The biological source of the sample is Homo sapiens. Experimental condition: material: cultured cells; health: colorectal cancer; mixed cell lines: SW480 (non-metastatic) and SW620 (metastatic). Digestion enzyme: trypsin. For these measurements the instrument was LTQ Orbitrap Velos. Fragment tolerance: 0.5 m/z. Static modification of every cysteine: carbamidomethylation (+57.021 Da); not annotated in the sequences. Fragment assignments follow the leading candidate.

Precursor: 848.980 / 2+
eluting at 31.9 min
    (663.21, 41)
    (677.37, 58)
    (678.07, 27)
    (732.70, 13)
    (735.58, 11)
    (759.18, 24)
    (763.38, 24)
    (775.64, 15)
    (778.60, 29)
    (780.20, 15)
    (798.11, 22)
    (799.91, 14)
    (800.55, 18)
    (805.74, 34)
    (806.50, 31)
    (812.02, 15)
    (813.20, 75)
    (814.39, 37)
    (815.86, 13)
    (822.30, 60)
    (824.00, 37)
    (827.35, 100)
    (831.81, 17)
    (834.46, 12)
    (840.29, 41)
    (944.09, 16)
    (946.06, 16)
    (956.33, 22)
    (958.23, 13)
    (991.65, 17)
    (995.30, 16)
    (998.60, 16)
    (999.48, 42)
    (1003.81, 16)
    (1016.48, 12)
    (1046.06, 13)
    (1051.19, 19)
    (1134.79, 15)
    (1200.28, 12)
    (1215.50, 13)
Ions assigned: 735.58 -> y6; 822.30 -> y7 +S; 1016.48 -> y9 +PP; 677.37 -> y12(2+) +HSL; 778.60 -> b7; 1215.50 -> b11; 998.60 -> y9-H2O; 663.21 -> b6-H2O; 840.29 -> precursor-H2O(2+)
Possible peptides:
1) TLEHSLPPSPRPLPR (prob. 0.99)
PTMs: none
Molecular formula: C76H125N23O21
Bonds covered: 6 of 14
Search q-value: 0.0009
Protein: Epidermal growth factor receptor kinase substrate 8-like protein 3 (EPS8L3, Q8TE67)
Protein's organism: Homo sapiens
Stretches of unproven order: T1-E3, H4-L6, P10-R11, P12-R15